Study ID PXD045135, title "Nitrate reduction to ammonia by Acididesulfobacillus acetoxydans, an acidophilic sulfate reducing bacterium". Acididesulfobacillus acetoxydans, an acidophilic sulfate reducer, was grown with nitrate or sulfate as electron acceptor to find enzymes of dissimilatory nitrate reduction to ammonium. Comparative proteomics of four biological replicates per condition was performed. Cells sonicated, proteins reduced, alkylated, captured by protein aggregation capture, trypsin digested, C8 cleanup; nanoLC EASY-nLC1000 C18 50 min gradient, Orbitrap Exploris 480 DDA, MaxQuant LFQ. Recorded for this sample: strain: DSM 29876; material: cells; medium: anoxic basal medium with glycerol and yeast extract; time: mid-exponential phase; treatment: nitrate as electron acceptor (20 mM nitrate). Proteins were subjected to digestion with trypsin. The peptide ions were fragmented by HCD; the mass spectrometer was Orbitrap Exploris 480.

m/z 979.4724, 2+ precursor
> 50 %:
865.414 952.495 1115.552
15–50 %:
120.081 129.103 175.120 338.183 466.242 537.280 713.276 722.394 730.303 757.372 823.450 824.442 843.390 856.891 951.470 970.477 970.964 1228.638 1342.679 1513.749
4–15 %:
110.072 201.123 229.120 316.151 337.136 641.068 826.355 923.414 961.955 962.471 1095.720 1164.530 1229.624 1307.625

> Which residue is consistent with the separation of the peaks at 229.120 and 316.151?
The residue mass of serine (S) is 87.032, which matches the gap of 87.031.

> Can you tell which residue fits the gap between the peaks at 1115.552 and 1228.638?
Gap of 113.086 observed, consistent with residue mass 113.084 for leucine or isoleucine (L/I).

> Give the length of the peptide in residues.
Its length is 17 residues.

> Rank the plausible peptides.
IDSEGNNLYETGKAQYR
Match probability: 99%

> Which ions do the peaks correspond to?
1115.55 (y9); 865.41 (y15++); 952.50 (y8); 823.45 (y7); 970.96 (precursor-NH3++); 537.28 (y4); 757.37 (y13++); 1228.64 (y10); 722.39 (y6); 1342.68 (y11); 730.30 (b7); 466.24 (y3); 175.12 (y1); 1513.75 (y13); 713.28 (b7-NH3); 843.39 (b8); 338.18 (y2); 229.12 (b2); 826.36 (b8-NH3); 201.12 (a2); 316.15 (b3)

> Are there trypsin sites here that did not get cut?
1; cleavage was missed after K13.

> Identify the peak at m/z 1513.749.
m/z 1513.749 is due to y13, that is, the last 13 residues (GNNLYETGKAQYR), charge 1+.

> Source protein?
Fumarate hydratase (DEACI_0124, A0A8S0W1L4), residues 167 to 183.

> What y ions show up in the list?
y1, y2, y3, y4, y6, y7, y8, y9, y10, y11, y13 and y15.